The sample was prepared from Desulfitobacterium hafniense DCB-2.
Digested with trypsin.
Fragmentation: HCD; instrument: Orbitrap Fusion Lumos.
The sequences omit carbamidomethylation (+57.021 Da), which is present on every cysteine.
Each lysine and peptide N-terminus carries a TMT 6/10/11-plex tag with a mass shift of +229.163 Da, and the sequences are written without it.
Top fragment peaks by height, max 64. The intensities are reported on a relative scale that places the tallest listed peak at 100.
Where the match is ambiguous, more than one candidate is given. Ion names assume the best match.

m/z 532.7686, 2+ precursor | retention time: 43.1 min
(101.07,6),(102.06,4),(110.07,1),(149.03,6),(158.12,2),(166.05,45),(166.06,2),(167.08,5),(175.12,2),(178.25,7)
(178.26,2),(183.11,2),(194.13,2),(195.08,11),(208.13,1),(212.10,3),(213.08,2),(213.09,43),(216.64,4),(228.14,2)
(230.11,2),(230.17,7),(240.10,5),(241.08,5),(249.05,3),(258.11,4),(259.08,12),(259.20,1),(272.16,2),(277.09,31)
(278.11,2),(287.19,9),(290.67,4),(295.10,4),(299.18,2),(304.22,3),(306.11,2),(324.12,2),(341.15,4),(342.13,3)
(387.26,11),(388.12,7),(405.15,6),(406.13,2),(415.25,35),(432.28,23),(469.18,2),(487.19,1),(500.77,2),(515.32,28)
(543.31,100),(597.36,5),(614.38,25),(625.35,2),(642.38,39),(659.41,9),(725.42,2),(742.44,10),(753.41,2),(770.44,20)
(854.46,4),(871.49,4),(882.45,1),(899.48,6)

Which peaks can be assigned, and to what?
y1 at 166.05 | y2 at 295.10 | b1 at 287.19 | b2 at 415.25 | b3 at 543.31 | b4 at 642.38 | b5 at 770.44 | b6 at 899.48 | y2-18 at 277.09 | y3-18 at 405.15 | y3-17 at 406.13 | b4-17 at 625.35 | b5-17 at 753.41 | b6-17 at 882.45 | a1 at 259.20 | a2 at 387.26 | a3 at 515.32 | a4 at 614.38 | a5 at 742.44 | a6 at 871.49 | precursor-64^2+ at 500.77 | int(QV) at 228.14 | int(QE-28) at 230.11 | int(QE-18) at 240.10 | int(QE) at 258.11 | imm(Q) at 101.07 | imm(E) at 102.06 | intact tag at 230.17

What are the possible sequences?
GQQVQEM[Oxidation] (confidence 0.99)

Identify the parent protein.
Peptidase M16 domain protein (Dhaf_3667, B8FQZ7), residues 222 to 228.